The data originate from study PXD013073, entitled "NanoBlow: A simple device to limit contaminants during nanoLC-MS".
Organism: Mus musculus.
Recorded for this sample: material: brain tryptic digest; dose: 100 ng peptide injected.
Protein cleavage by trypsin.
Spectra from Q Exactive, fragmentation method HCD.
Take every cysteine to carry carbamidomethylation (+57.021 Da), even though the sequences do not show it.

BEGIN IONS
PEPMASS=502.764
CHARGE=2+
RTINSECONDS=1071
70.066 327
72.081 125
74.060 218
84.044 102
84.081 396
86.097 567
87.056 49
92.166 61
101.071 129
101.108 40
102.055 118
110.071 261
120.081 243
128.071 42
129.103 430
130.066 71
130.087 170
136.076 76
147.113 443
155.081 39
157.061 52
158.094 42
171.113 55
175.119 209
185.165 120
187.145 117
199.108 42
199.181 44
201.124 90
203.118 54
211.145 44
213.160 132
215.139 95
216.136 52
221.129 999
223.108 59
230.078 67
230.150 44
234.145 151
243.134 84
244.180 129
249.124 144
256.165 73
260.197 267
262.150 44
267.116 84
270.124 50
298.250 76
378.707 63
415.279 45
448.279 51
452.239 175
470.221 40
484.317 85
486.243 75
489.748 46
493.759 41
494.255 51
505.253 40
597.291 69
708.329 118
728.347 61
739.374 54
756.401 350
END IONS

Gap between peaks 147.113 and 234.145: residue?
The gap equals 87.032 and corresponds to serine (S), which has a residue mass of 87.032.

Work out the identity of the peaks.
147.113 y1, 234.145 y2, 448.279 y4, 756.401 y7, 378.707 y7++, 452.239 y8++, 249.124 b2, 129.103 y1-H2O, 130.087 y1-NH3, 216.136 y2-H2O, 739.374 y7-NH3, 270.124 b5-H2O++, 74.060 a1, 221.129 a2, 493.759 p-H2O++, 494.255 p-NH3++, 187.145 internal-TL-CO, 201.124 internal-LS, 215.139 internal-TL, 84.081 K-NH3 immonium, 86.097 L/I immonium, 87.056 N immonium, 101.108 K immonium, 110.071 H immonium, 120.081 F immonium

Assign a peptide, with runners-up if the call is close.
TFGNHTLSK
Confidence: very strong, 99%

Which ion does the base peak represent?
The ion observed at m/z 221.129 is a2. It represents the first 2 residues (TF), charge 1+, minus CO.

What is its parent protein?
Oxidation resistance protein 1 (Oxr1, Q4KMM3), residues 843 to 851.

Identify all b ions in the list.
b2.